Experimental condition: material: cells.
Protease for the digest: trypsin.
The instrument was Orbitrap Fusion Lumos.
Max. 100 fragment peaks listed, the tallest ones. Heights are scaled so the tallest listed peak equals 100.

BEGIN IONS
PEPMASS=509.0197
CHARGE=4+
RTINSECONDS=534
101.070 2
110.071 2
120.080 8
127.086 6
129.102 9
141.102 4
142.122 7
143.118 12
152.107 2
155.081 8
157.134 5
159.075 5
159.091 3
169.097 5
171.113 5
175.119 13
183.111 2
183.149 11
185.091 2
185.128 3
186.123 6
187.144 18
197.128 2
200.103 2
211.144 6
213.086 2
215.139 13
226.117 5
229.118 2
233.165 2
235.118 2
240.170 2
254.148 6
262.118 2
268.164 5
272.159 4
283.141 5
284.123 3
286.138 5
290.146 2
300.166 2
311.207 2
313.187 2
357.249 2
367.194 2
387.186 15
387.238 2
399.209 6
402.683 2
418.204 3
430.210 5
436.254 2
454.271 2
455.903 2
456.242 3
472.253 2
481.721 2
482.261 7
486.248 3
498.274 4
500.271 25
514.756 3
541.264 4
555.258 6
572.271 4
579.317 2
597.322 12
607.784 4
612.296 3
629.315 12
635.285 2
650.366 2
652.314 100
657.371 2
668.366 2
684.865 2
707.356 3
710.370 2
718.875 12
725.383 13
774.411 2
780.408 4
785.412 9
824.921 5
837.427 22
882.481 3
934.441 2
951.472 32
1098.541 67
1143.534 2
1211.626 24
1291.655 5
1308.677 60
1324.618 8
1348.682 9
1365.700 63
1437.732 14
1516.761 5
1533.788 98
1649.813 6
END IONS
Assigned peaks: 175.119 [y1] | 290.146 [y2] | 418.204 [y3] | 555.258 [y4] | 652.314 [y5] | 780.408 [y6] | 837.427 [y7] | 951.472 [y8] | 1098.541 [y9] | 1211.626 [y10] | 1308.677 [y11] | 1365.700 [y12] | 455.903 [y12 3+] | 718.875 [y13 2+] | 1533.788 [y14] | 215.139 [b2] | 272.159 [b3] | 500.271 [b5] | 597.322 [b6] | 668.366 [b7] | 725.383 [b8] | 635.285 [y5-NH3] | 934.441 [y8-NH3] | 541.264 [y9-NH3 2+] | 1291.655 [y11-NH3] | 1348.682 [y12-NH3] | 1516.761 [y14-NH3] | 197.128 [b2-H2O] | 254.148 [b3-H2O] | 482.261 [b5-H2O] | 579.317 [b6-H2O] | 187.144 [a2] | 127.086 [internal GP-CO] | 141.102 [internal PA-CO] | 143.118 [internal GL-CO] | 155.081 [internal GP] | 159.075 [internal TG] | 169.097 [internal PA] | 171.113 [internal GL] | 183.149 [internal PL-CO] | 185.091 [internal DP-CO] | 186.123 [internal GK] | 211.144 [internal PL] | 213.086 [internal DP] | 226.117 [internal PAG] | 229.118 [internal LD] | 235.118 [internal PH] | 262.118 [internal FN] | 268.164 [internal GPL] | 284.123 [internal DPA] | 286.138 [internal GLD] | 300.166 [internal NGK] | 387.186 [internal TGLD] | 436.254 [internal PAGPL] | 472.253 [internal PLFN] | 657.371 [internal PLFNGK] | 101.070 [immonium Q] | 110.071 [immonium H] | 120.080 [immonium F]
Possible identities:
* ITGLDPAGPLFNGKPHQDR: 99%
Formula: C90H141N27O27
Theoretical neutral mass: 2032.0490 Da
Explained intensity: 83%
Bonds covered: 16 of 18
Precursor neutral mass: 2032.050 Da
Residues whose order the peaks leave open: I1-T2, L4-D5